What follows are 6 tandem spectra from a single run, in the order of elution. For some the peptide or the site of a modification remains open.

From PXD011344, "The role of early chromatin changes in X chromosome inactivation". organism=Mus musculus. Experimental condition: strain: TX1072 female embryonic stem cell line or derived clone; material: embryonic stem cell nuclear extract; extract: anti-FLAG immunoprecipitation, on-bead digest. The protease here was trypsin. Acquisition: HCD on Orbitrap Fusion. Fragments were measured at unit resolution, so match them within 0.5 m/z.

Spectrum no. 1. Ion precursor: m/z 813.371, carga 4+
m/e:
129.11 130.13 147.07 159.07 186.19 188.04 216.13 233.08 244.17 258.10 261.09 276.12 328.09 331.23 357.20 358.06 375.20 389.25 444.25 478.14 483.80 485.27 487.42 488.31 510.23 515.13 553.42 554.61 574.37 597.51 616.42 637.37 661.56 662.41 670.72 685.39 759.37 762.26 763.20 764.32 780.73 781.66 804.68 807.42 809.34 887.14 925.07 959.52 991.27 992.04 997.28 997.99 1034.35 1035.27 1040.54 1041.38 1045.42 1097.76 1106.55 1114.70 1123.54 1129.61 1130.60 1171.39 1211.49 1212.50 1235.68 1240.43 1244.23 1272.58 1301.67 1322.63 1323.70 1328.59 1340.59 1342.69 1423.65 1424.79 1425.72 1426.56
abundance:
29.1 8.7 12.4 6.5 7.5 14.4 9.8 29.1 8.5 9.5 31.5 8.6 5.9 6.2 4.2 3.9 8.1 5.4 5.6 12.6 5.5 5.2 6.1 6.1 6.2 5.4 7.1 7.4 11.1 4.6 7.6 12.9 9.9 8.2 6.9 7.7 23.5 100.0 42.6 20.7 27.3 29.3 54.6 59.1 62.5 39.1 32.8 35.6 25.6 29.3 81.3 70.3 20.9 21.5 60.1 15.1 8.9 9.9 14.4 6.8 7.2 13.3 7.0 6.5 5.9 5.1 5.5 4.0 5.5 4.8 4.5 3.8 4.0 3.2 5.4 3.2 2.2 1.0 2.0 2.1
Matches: {"MENCLGDSRHEAEKPETSENTETSGKIEK picked at isotope +1": 0.99}
Assigned peaks:
y1-H2O+: 129.11
y1+: 147.07
b3++: 188.04
a2+: 233.08
y2-H2O+: 258.10
b2+: 261.09
y2+: 276.12
y6++: 331.23
b3-H2O+: 357.20
b3+: 375.20
y3+: 389.25
b4+: 478.14
y5+: 574.37
y7+: 762.26
y24+++: 887.14
y25+++: 925.07
y26+++: 959.52
y27+++: 997.28
b28+++: 1035.27
y28+++: 1040.54
y19-NH3++ or y19-H2O++: 1045.42
y10+: 1106.55
b20++: 1129.61
b11+: 1272.58
y23++: 1301.67
y12+: 1322.63
y12+ isotope: 1323.70
y13+: 1423.65
y13+ isotope: 1424.79

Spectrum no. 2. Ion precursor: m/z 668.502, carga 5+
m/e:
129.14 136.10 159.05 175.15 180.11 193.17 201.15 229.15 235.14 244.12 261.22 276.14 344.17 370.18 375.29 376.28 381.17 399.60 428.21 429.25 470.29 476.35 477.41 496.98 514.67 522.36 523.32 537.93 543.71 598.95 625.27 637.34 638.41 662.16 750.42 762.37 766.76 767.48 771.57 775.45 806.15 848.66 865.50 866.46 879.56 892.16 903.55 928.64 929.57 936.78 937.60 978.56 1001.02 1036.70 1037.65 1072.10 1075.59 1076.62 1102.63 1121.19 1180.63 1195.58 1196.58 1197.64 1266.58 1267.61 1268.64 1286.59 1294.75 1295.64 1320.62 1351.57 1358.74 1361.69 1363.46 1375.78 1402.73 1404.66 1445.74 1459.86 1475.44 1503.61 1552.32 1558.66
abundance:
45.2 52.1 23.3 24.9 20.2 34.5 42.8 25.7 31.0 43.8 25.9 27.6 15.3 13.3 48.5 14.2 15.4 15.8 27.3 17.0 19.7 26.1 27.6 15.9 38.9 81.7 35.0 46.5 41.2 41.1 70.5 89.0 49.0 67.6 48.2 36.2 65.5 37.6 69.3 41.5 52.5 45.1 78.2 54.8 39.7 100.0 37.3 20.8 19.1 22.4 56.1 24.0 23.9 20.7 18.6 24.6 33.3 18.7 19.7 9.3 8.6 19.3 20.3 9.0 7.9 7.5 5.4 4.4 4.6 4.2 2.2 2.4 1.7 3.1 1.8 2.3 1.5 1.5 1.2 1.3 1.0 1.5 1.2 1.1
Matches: {"HQDGHKLHGADTEDSEDQAANCLDLDFVTR picked at isotope +1": 0.99}
Assigned peaks:
y1+: 175.15
y2+: 276.14
y3+: 375.29
y3+ isotope: 376.28
b3+: 381.17
b8++: 477.41
b9-H2O++: 496.98
y4+: 522.36
y4+ isotope: 523.32
b15+++: 543.71
b11++: 598.95
b17+++: 625.27
y5+: 637.34
y5+ isotope: 638.41
y6+: 750.42
b14++: 771.57
y7+: 865.50
y7+ isotope: 866.46
b16++: 879.56
b17++: 936.78
y8+: 978.56
b18++: 1001.02
b19++: 1036.70
b22++: 1180.63
y10+: 1195.58
b11+: 1196.58
b11+ isotope: 1197.64
y11+: 1266.58
y11+ isotope: 1267.61
b24++: 1294.75
y12-NH3+: 1320.62
b25++: 1351.57

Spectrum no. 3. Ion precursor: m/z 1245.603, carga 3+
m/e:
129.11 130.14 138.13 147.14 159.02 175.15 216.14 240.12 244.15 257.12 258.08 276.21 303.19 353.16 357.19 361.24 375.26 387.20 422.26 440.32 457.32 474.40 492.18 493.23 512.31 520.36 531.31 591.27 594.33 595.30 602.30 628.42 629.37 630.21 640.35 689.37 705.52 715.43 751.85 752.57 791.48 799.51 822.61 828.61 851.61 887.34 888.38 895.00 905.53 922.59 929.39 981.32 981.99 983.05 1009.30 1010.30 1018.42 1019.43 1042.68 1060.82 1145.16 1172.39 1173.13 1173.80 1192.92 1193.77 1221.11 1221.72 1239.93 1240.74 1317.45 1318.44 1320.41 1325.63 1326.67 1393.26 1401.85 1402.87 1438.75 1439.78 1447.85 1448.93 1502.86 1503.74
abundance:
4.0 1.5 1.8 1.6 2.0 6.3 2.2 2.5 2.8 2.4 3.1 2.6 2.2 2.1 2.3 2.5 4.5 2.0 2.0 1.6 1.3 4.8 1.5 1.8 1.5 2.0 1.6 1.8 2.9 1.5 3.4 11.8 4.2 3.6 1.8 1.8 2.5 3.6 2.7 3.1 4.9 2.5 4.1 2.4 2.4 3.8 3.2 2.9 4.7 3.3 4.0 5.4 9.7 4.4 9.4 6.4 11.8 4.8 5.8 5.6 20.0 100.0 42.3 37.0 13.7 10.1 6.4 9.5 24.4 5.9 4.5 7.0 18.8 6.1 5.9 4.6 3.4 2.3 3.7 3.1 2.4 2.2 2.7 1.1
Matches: {"SAGSPSSDQDEKQLGQDESTAITSEQNDILKVVEK picked at isotope +1": 0.85}
Assigned peaks:
y1-H2O+: 129.11
y1+: 147.14
b2+: 159.02
b3+: 216.14
y2-H2O+: 258.08
y2+: 276.21
b4+: 303.19
y3-H2O+: 357.19
y3+: 375.26
y4+: 474.40
y5+: 602.30
b8+: 689.37
y6+: 715.43
y7+: 828.61
b12-NH3+: 1172.39
y32+++: 1173.80
y33+++: 1192.92
b13+: 1317.45
y13+: 1502.86
y13+ isotope: 1503.74

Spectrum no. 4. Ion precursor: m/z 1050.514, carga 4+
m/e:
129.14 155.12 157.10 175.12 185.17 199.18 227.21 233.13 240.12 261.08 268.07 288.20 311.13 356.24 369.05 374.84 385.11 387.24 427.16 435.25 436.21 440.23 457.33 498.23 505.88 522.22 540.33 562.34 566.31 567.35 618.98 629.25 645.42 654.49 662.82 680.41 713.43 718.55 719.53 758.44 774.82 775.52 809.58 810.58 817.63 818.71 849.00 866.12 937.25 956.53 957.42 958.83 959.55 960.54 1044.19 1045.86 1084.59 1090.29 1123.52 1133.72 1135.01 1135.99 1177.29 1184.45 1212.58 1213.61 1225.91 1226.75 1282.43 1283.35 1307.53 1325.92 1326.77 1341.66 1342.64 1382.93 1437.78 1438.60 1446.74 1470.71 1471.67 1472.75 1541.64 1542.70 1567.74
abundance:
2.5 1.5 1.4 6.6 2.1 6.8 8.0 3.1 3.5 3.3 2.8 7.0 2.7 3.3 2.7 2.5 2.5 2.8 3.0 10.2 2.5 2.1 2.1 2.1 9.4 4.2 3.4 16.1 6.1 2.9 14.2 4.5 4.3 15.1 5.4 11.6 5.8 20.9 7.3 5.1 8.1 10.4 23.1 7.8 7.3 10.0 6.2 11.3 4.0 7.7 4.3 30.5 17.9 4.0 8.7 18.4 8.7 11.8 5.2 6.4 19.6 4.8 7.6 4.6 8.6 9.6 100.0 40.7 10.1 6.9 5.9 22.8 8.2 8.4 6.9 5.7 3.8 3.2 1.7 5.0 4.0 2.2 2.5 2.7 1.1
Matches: no reliable match

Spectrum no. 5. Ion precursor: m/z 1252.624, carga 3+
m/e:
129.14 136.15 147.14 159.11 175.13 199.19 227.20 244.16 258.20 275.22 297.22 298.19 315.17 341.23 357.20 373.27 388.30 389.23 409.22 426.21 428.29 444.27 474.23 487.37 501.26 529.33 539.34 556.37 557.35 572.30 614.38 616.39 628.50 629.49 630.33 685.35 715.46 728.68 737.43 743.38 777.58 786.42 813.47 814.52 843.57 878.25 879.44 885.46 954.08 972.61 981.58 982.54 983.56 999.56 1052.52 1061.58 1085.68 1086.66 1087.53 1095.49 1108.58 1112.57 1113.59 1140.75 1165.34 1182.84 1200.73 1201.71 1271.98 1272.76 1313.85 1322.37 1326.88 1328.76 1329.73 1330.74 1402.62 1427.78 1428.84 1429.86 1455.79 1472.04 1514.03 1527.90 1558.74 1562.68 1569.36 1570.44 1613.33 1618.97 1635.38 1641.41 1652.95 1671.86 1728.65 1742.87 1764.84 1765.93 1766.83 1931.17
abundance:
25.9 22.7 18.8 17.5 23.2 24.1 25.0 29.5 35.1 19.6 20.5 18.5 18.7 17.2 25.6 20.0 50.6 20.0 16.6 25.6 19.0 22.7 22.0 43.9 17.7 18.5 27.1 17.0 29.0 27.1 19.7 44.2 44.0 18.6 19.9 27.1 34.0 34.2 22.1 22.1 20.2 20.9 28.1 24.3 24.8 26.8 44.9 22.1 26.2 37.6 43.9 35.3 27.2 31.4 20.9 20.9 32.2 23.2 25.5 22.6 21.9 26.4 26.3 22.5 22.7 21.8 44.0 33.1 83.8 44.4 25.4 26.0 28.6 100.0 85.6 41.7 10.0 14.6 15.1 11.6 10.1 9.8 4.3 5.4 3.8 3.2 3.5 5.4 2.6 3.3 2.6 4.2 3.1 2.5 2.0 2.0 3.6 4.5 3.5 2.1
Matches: {"EANELQQWITEKEAALTN(+0.98)EEVGADLEQVEVLQK": 0.35, "EANELQQWITEKEAALTNEEVGADLEQVEVLQK picked at isotope +1": 0.30, "EANELQQ(+0.98)WITEKEAALTNEEVGADLEQVEVLQK": 0.05}
Assigned peaks, taking the likeliest candidate:
y1-H2O+: 129.14
y1+: 147.14
imm(W): 159.11
y4++: 244.16
y2-NH3+: 258.20
y2+: 275.22
b3-H2O+: 297.22
b3+: 315.17
y3+: 388.30
b4-H2O+: 426.21
b4+: 444.27
y4+: 487.37
a5+: 529.33
b5-H2O+: 539.34
b5+: 557.35
y5+: 616.39
b6+: 685.35
y6+: 715.46
b7+: 813.47
y7+: 843.57
y8+: 972.61
b8-H2O+ or y26+++: 981.58
b8+: 999.56
y9+: 1085.68
y9+ isotope: 1086.66
b9-NH3+: 1095.49
b9+: 1112.57
b20++: 1165.34
y10+: 1200.73
y10+ isotope: 1201.71
y23++ or y11+: 1271.98
y24-H2O++: 1313.85
y12+: 1328.76
y12+ isotope: 1329.73
y13+: 1427.78
y13+ isotope: 1428.84
b29++: 1635.38
b14-H2O+: 1652.95

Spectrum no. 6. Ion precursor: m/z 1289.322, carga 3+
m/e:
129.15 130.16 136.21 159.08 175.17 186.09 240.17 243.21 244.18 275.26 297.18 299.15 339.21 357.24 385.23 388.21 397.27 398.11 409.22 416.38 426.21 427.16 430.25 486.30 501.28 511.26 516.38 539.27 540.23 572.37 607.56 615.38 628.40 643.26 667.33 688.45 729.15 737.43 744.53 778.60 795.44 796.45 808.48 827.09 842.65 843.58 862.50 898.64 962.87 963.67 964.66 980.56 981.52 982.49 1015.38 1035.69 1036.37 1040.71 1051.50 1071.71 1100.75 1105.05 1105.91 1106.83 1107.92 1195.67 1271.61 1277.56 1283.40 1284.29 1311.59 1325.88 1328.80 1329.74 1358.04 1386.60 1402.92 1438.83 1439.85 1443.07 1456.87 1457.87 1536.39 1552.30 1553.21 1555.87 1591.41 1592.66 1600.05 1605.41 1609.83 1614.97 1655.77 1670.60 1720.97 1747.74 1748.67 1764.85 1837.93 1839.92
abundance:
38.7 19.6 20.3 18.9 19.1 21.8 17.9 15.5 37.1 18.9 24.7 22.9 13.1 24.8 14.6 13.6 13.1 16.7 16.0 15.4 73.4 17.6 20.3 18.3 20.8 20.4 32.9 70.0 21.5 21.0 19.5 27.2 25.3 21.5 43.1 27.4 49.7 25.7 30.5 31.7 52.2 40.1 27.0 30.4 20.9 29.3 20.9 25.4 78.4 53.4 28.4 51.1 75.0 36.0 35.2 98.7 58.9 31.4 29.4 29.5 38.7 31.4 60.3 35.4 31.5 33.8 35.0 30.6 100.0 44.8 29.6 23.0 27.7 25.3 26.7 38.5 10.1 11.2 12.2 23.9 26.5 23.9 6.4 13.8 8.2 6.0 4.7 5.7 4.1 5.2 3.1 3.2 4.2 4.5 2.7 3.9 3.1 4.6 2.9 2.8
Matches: {"EANELQQ(-17.03)WITEKEAALTNEEVGADLEQVEVLQKK": 0.60, "EANELQ(-17.03)QWITEKEAALTNEEVGADLEQVEVLQKK": 0.05}
These differ only in where the modification sits.
Assigned peaks, taking the likeliest candidate:
y1-H2O+: 129.15
imm(W): 159.08
y2+: 275.26
b3-H2O+: 297.18
y3-H2O+: 385.23
b4-H2O+: 426.21
b4-H2O+ isotope: 427.16
y8++: 486.30
y4+: 516.38
b5-H2O+: 539.27
b5-H2O+ isotope: 540.23
y10++: 607.56
y5+: 615.38
b6-H2O+: 667.33
y13++: 729.15
y6+: 744.53
y7+: 843.58
y18++: 1015.38
y19++: 1071.71
y9+: 1100.75
y23++: 1271.61
p-H2O+++: 1283.40
b11+: 1325.88
y11+: 1328.80
y11+ isotope: 1329.74
y25++: 1386.60
y13-H2O+: 1438.83
y26++: 1443.07
y13+: 1456.87
y13+ isotope: 1457.87
y14+: 1555.87
y28++: 1591.41
y29++: 1655.77
b16+: 1837.93